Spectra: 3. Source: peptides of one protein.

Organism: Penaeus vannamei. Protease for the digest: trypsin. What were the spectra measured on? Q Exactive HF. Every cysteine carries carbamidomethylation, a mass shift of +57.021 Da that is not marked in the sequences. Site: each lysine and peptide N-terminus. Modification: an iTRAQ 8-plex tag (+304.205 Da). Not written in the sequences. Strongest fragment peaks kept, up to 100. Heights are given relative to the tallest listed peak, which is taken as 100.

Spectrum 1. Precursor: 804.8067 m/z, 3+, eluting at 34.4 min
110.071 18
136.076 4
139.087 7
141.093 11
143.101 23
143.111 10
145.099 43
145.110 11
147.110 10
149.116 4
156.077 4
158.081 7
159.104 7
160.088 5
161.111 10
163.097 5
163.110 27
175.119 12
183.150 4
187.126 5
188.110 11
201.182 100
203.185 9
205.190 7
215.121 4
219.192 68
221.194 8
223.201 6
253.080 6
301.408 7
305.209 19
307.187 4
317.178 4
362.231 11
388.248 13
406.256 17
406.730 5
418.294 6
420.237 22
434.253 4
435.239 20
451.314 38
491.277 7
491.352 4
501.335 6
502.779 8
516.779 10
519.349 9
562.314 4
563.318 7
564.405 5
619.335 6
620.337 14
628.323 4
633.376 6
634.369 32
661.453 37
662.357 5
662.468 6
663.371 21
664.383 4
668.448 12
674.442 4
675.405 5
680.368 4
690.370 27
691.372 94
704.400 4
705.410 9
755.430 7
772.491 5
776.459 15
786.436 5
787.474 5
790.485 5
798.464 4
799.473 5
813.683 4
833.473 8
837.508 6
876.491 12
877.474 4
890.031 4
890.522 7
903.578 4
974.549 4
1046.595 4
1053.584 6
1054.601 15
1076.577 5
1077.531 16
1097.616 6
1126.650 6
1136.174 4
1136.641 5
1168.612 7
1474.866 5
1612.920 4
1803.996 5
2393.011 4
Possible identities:
  TIDAQEDKLEPIK (prob. 99%)
Fragment assignments: y1 451.314 | y2 564.405 | y3 661.453 | y4 790.485 | y5 903.578 | y6++ 668.448 | y10++ 890.031 | b1 406.256 | b2 519.349 | b3 634.369 | b4 705.410 | b5 833.473 | b7 1077.531 | b8++ 755.430 | b10++ 876.491 | y4-H2O 772.491 | b2-H2O 501.335 | a2 491.352

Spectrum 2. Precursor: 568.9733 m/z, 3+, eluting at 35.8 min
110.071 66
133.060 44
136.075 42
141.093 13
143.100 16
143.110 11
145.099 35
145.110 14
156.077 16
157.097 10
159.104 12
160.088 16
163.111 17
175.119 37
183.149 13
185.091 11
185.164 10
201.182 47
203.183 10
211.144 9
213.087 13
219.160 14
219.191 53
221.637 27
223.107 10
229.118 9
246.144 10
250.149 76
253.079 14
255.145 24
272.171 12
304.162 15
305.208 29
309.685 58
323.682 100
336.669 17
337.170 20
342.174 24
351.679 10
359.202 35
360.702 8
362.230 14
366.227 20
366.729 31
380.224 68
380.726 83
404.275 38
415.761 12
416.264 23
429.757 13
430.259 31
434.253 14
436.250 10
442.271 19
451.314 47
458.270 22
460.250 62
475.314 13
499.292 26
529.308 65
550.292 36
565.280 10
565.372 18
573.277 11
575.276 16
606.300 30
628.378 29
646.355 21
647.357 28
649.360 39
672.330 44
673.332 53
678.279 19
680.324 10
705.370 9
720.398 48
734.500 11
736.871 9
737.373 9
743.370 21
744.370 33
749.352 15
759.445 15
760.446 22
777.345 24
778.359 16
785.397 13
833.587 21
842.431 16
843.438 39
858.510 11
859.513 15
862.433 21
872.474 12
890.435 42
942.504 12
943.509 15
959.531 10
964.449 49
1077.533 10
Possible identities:
  EGDVGSDLVAVPSR (prob. 98%)
Fragment assignments: y1 175.119 | y3 359.202 | y4 458.270 | y5 529.308 | y6 628.378 | y9 943.509 | b1 434.253 | b3 606.300 | b4 705.370 | b7 964.449 | b8 1077.533 | y3-NH3 342.174 | y7-H2O++ 362.230 | b5-H2O 744.370

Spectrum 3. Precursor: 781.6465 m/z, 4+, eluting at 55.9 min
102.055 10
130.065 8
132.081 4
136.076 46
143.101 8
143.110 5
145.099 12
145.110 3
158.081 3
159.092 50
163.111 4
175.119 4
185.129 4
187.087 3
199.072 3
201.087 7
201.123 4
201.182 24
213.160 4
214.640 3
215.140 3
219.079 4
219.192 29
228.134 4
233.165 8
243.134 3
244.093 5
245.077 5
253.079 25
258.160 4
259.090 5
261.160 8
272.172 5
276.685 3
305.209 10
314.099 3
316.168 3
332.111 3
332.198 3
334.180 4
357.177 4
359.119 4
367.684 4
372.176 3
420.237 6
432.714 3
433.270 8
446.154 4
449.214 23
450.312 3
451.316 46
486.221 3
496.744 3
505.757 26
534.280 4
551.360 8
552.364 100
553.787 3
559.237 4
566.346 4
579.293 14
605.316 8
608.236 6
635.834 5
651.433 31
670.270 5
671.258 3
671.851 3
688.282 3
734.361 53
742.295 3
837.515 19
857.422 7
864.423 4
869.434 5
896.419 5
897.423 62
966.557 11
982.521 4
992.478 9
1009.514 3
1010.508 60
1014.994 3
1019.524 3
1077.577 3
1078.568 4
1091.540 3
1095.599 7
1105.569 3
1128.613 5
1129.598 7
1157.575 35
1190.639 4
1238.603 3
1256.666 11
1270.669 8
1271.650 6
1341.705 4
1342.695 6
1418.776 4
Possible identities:
  DNAEYLFLAESDENLEEWVTK (prob. 99%)
Fragment assignments: y1 451.316 | y2 552.364 | y2++ 276.685 | y3 651.433 | y4 837.515 | y5 966.557 | y6 1095.599 | b1 420.237 | b2 534.280 | b3 605.316 | b4 734.361 | b5 897.423 | b6 1010.508 | b7 1157.575 | b8 1270.669 | b9 1341.705 | y6-H2O 1077.577 | y6-NH3 1078.568 | y16-NH3++ 1105.569 | a5 869.434 | internal-LA 185.129 | internal-AE 201.087 | internal-VT 201.123 | internal-LE-CO 215.140 | internal-NL 228.134 | internal-LF-CO 233.165 | internal-LE 243.134 | internal-EN 244.093 | internal-DE 245.077 | internal-EE 259.090 | internal-LF 261.160 | internal-ESD-H2O 314.099 | internal-ESD 332.111 | internal-FLA 332.198 | internal-ENL 357.177 | internal-DEN 359.119 | internal-LEE 372.176 | internal-SDEN 446.154 | internal-ENLE 486.221 | immonium E 102.055 | immonium Y 136.076 | immonium W 159.092

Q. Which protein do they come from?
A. Putative spectrin beta chain, non-erythrocytic 2 isoform X1 (C7M84_022168, A0A423U7J3).